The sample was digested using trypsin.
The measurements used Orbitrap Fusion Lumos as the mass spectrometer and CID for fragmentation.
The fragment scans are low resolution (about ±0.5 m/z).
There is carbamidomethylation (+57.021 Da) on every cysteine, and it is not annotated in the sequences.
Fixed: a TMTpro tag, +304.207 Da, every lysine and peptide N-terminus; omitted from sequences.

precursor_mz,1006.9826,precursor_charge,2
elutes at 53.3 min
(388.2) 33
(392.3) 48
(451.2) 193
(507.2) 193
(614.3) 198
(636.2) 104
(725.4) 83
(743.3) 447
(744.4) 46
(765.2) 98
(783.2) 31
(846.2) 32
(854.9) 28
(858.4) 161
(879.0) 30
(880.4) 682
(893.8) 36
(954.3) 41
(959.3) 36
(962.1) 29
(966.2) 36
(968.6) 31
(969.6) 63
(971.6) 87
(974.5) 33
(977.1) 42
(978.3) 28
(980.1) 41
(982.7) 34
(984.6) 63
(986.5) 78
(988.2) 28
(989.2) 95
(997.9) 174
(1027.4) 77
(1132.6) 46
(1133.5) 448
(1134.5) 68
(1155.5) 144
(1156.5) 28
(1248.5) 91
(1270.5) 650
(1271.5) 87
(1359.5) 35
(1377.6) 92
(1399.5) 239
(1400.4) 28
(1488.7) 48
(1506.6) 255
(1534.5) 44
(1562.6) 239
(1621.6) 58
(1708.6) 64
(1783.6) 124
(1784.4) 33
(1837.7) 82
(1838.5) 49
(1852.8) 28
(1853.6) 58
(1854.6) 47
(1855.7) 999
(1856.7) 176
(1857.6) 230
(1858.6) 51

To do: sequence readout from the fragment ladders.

The precursor m/z of 1006.9826 at charge 2+ translates to a neutral mass of 2011.951 Da.

Series: y; read from: C-terminus; start: water plus a proton (19.018):
y1 451.2: +432.2 = K(+304.21)
y2 614.3: +163.1 = Y
y3 743.3: +129.0 = E
y4 858.4: +115.1 = D
y5 986.5: +128.1 = Q
y6 1133.5: +147.0 = F
y7 1248.5: +115.0 = D
y8 1377.6: +129.1 = E
y9 1506.6: +129.0 = E
y10 1621.6: +115.0 = D
Between the last y ion and the whole peptide (MH+): 391.4 = S with the terminal +304.21

The b ions, taken from the N-terminus, build up from a proton (1.007):
b1 392.3: +391.3 = S with the terminal +304.21
b2 507.2: +114.9 = D
b3 636.2: +129.0 = E
b4 765.2: +129.0 = E
b5 880.4: +115.2 = D
b6 1027.4: +147.0 = F
b7 1155.5: +128.1 = Q
b8 1270.5: +115.0 = D
b9 1399.5: +129.0 = E
b10 1562.6: +163.1 = Y
Subtract the last b ion from the whole peptide (MH+, less water): 432.3 = K(+304.21)

Result: SDEEDFQDEYK, 2011.951 Da (calculated).

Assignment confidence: firm
What each peak is: y1 at 451.2, y2 at 614.3, y3 at 743.3, y4 at 858.4, y5 at 986.5, y6 at 1133.5, y7 at 1248.5, y8 at 1377.6, y9 at 1506.6, y10 at 1621.6, b1 at 392.3, b2 at 507.2, b3 at 636.2, b4 at 765.2, b5 at 880.4, b6 at 1027.4, b7 at 1155.5, b8 at 1270.5, b9 at 1399.5, b10 at 1562.6, y3-H2O at 725.4, y8-H2O at 1359.5, y9-H2O at 1488.7, a10 at 1534.5, precursor-H2O 2+ at 997.9, y3 isotope at 744.4, y6 isotope at 1134.5, b7 isotope at 1156.5, b8 isotope at 1271.5, b9 isotope at 1400.4